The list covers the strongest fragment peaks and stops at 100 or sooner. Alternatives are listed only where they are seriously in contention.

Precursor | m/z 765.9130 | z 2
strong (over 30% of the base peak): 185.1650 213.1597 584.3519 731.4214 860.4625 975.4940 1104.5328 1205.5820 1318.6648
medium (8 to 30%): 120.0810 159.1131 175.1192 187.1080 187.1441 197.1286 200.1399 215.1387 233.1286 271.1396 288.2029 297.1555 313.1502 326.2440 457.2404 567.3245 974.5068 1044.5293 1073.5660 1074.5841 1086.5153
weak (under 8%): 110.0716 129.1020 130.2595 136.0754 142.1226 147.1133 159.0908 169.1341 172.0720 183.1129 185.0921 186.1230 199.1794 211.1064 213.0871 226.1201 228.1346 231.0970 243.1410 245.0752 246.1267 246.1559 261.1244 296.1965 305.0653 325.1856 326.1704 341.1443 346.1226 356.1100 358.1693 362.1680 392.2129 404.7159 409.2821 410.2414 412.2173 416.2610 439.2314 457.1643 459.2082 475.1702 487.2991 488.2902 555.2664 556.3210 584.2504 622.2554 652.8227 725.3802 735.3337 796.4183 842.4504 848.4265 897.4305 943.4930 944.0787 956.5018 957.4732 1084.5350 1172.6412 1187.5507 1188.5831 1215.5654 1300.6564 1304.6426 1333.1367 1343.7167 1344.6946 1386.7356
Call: IVLTEDEFPAQLR (prob. 99%)
Modified residues: none
Formula: C69H111N17O22
Calculated mass: 1529.8090 Da
Precursor mass error: +1.6 ppm
Bond coverage: 11 of 12
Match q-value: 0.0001
Protein: Methylcrotonoyl-CoA carboxylase subunit alpha (BJF96_g6294, A0A2J8FHI3)
Stretches of unproven order: I1-V2
Ion assignments:
120.0810,immonium F
175.1192,y1
185.1650,a2
187.1441,int. LT-CO
197.1286,int. LT-H2O
213.0871,int. TE-H2O
213.1597,b2
215.1387,int. LT
231.0970,int. TE
245.0752,int. ED
288.2029,y2
297.1555,int. PAQ
326.2440,b3
346.1226,int. TED
409.2821,b4-H2O
410.2414,int. PAQL
416.2610,y3
459.2082,int. LTED
475.1702,int. TEDE
487.2991,y4
567.3245,y5-NH3
584.3519,y5
731.4214,y6
842.4504,y7-H2O
860.4625,y7
957.4732,y8-H2O
975.4940,y8
1044.5293,b9
1086.5153,y9-H2O
1104.5328,y9
1205.5820,y10
1300.6564,y11-H2O
1318.6648,y11

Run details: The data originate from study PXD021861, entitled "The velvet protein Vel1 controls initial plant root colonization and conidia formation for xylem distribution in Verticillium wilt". Species of origin: Verticillium dahliae JR2. Conditions of this sample: strain: JR2; material: mycelium; medium: potato dextrose medium; time: 72 h growth; extract: GFP-Trap affinity pull-down. Protease: trypsin. Source instrument: Q Exactive HF. Fragment peaks have been charge-reduced to 1+ wherever their charge could be determined.